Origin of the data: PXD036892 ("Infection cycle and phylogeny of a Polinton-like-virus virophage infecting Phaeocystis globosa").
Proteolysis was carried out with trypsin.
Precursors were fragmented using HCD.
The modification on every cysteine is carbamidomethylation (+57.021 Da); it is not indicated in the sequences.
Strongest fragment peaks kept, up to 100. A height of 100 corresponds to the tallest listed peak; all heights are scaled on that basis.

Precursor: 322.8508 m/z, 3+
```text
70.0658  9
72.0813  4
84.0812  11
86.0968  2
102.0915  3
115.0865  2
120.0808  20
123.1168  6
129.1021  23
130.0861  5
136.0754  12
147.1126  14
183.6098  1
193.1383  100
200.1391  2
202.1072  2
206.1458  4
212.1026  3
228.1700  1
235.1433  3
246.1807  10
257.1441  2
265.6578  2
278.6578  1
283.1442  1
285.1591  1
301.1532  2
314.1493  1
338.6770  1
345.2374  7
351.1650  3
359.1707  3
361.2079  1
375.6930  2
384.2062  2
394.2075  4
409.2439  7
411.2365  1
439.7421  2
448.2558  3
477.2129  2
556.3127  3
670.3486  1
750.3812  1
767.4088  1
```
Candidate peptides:
- AKPNFYVK: 0.99
Chemical formula: C47H71N11O11
Monoisotopic mass: 965.5335 Da
Precursor error: -3.0 ppm
Cleavages seen: 7 of 7
Order not fixed by the main ion series: none
Marked peaks:
y1: 147.1126
y2: 246.1807
y3: 409.2439
y4: 556.3127
y4++: 278.6578
y5: 670.3486
y6: 767.4088
y6++: 384.2062
y7++: 448.2558
b2: 200.1391
b4: 411.2365
y1-H2O: 129.1021
y1-NH3: 130.0861
y2-H2O: 228.1700
y6-NH3: 750.3812
y6-NH3++: 375.6930
y7-NH3++: 439.7421
b4-NH3: 394.2075
internal PNF: 359.1707
immonium P: 70.0658
immonium V: 72.0813
immonium K-NH3: 84.0812
immonium F: 120.0808
immonium Y: 136.0754